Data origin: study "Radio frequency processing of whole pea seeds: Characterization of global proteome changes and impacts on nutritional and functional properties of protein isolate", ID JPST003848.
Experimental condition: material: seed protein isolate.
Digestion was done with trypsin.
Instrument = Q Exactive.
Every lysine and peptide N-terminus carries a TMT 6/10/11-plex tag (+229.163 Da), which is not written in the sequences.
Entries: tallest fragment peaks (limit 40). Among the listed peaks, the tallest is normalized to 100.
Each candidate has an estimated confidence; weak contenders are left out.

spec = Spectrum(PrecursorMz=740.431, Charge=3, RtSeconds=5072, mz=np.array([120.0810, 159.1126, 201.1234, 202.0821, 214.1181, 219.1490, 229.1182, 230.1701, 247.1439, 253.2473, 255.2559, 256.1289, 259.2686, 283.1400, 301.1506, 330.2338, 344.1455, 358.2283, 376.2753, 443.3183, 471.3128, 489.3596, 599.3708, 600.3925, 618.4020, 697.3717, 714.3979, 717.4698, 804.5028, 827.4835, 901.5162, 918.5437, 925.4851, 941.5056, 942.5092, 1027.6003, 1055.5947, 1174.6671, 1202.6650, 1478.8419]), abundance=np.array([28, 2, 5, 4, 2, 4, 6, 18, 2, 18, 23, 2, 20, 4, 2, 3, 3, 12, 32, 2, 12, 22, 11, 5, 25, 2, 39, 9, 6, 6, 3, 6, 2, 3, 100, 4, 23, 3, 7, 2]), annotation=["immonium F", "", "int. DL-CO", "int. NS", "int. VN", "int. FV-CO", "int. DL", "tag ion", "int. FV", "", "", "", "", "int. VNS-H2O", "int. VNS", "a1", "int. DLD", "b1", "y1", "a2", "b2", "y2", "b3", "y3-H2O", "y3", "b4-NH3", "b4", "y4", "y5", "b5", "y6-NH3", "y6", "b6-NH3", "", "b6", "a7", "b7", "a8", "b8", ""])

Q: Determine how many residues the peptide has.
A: The peptide has 15 residues.

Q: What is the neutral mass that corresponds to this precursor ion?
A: 2218.271 Da; that is (m/z − 1.00728) times 3.

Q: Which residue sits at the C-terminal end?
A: Lysine (K)

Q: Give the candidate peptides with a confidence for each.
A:
1. QLQDLDIFVNSVEIK | 99%

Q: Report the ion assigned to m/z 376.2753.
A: Identity of m/z 376.2753: y1 - the last residue (K), charge 1+.